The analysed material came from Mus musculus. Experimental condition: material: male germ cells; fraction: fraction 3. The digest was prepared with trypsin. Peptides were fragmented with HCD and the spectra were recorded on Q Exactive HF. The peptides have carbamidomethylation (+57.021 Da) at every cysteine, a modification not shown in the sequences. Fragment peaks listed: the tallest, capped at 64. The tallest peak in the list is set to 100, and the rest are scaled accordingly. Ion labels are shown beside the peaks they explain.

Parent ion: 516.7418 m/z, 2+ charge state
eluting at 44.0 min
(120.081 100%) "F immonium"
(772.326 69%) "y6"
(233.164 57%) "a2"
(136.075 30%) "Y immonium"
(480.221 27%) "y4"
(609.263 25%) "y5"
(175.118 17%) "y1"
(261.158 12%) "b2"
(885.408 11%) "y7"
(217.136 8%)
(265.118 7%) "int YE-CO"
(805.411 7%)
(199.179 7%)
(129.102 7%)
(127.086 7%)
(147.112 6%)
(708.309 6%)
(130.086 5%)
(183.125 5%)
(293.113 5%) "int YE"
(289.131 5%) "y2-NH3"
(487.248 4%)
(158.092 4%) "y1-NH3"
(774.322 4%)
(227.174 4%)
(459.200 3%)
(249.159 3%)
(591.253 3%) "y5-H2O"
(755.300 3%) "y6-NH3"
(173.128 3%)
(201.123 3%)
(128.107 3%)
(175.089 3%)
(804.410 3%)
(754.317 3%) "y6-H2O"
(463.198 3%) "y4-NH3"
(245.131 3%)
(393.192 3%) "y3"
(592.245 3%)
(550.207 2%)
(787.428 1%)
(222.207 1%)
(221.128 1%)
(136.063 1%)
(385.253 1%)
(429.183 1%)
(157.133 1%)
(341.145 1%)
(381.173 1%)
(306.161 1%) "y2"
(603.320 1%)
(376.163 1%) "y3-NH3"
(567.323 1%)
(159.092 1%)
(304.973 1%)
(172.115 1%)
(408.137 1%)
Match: FLYESSMR
Confidence: 99%
Precursor error: -5.4 ppm
Share of listed intensity explained: 77%
Bonds covered: 7 of 7